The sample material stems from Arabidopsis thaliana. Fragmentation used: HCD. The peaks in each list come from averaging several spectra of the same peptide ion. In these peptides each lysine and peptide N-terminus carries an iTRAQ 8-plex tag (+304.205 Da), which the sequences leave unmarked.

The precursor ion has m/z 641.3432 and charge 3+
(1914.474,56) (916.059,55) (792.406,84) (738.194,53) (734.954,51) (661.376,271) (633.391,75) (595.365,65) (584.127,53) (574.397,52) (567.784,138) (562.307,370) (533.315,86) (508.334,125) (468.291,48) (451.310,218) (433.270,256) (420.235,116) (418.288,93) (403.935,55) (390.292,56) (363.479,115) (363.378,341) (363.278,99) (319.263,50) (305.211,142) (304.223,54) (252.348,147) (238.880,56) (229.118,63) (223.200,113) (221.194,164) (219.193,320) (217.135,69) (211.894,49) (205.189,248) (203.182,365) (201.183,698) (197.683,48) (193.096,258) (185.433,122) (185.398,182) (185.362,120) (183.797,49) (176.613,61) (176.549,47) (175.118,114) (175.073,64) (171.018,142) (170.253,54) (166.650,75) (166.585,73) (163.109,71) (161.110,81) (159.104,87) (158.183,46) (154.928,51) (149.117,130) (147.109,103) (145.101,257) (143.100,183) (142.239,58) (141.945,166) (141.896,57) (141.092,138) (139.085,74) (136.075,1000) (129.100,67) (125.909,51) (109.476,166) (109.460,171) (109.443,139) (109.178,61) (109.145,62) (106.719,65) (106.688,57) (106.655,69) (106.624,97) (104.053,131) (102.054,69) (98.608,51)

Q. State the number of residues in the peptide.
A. Residues: 12.

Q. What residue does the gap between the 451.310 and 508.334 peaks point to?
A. Subtraction gives 57.024, which matches the residue mass of glycine (G) (57.021).

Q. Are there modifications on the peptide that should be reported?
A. Modifications to report: none.

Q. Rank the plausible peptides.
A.
1) QEVMIGYSDSGK (99%)

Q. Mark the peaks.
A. 451.310 is y1, 508.334 is y2, 595.365 is y3, 433.270 is b1, 562.307 is b2, 661.376 is b3, 792.406 is b4, 102.054 is E immonium, 104.053 is M immonium, 136.075 is Y immonium, 305.211 is intact tag

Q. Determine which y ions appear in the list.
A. y1, y2 and y3.

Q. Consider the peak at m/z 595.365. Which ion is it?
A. m/z 595.365, ion y3, the last 3 residues (SGK), charge 1+.